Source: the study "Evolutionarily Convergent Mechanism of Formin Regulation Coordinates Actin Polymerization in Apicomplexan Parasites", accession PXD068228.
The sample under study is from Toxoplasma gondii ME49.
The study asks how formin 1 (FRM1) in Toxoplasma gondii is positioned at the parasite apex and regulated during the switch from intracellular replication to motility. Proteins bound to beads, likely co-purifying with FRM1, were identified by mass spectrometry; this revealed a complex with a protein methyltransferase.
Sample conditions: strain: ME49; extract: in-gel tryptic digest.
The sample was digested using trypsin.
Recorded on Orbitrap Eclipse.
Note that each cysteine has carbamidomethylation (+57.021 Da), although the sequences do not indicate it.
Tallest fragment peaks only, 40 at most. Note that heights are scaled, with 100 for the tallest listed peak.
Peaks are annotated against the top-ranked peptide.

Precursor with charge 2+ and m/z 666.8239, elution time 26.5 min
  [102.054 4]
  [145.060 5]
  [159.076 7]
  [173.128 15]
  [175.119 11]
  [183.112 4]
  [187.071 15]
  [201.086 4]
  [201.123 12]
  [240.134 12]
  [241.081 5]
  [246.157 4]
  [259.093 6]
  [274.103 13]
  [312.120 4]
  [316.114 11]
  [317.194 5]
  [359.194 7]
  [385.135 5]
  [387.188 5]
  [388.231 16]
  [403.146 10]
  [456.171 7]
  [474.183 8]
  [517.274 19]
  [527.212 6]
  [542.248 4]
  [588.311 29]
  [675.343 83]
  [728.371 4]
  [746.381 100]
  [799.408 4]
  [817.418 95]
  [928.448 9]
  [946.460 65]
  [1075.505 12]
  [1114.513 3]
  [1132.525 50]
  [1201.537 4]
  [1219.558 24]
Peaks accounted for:
y8: 746.381
y9: 817.418
y7: 675.343
y10: 946.460
y12: 1132.525
y6: 588.311
y13: 1219.558
y5: 517.274
y4: 388.231
int. GE: 187.071
a2: 173.128
int. SGE: 274.103
y11: 1075.505
b2: 201.123
b3-H2O: 240.134
int. GEE: 316.114
y1: 175.119
int. SGEE: 403.146
y10-H2O: 928.448
a4: 359.194
int. AS: 159.076
int. EE: 259.093
int. EE-H2O: 241.081
int. SG: 145.060
y3: 317.194
b4: 387.188
y13-H2O: 1201.537
E immonium: 102.054
y2: 246.157
y8-H2O: 728.371
int. EA: 201.086
y9-H2O: 799.408
b2-H2O: 183.112
y12-H2O: 1114.513
Peptide candidates:
- LSGEEAASAEAAAR (confident)
Mods: none; Precursor mass error: +1.1 ppm; Matched intensity: 95%; Bonds covered: 13 of 13; Protein match: AP2 domain transcription factor AP2X-7 (AP2X7, S8GDK2); Residues: 1504-1517; Order not shown by the fragments: none